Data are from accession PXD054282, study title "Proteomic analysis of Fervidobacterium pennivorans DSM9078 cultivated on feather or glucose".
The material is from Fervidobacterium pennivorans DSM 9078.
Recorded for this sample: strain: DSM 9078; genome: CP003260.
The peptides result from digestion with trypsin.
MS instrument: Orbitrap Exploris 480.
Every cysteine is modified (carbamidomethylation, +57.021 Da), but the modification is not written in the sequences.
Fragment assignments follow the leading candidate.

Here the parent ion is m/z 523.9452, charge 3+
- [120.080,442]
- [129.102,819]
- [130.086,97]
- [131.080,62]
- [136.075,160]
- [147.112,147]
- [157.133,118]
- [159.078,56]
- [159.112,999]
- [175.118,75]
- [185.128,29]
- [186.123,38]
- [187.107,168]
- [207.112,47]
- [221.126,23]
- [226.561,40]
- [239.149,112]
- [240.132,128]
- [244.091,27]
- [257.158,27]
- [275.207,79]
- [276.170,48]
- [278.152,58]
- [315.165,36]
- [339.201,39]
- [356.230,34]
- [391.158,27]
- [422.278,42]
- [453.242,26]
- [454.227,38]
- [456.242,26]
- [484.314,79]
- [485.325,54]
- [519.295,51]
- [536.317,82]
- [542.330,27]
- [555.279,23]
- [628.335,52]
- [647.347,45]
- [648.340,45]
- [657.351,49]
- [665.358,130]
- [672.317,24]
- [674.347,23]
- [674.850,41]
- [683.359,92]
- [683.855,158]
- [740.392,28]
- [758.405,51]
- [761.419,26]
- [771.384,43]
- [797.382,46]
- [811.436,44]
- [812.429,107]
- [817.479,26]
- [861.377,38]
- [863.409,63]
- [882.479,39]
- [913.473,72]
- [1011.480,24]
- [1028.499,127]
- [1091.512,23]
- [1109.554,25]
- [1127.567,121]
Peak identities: 120.080 -> immonium F, 129.102 -> y1-H2O+, 130.086 -> y1-NH3+, 147.112 -> y1+, 159.112 -> a2+, 187.107 -> b2+, 244.091 -> int EN, 257.158 -> int QK, 275.207 -> y2+, 276.170 -> int FK, 315.165 -> b3+, 356.230 -> int VQK, 391.158 -> int FEN, 422.278 -> y3+, 453.242 -> b8++, 519.295 -> y4-NH3+, 536.317 -> y4+, 542.330 -> b5+, 555.279 -> y9-H2O++, 628.335 -> y10++, 647.347 -> y5-H2O+, 648.340 -> y5-NH3+, 657.351 -> b6+, 665.358 -> y5+, 683.359 -> y11-H2O++, 683.855 -> y11-NH3++, 740.392 -> b7-H2O+, 758.405 -> b7+, 812.429 -> y6+, 913.473 -> y7+, 1011.480 -> y8-NH3+, 1028.499 -> y8+, 1109.554 -> y9-H2O+, 1127.567 -> y9+
Leading candidate: SVQKVDTFENFKK (99%)
Modifications: none | Formula: C71H112N18O22 | Monoisotopic mass: 1568.8199 Da | Error: -3.9 ppm | Explained intensity: 73% | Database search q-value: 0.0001 | From protein: PpiC domain-containing protein (Ferpe_1476, H9UDF2) | Taxon: Fervidobacterium pennivorans | Measured neutral mass: 1568.814 Da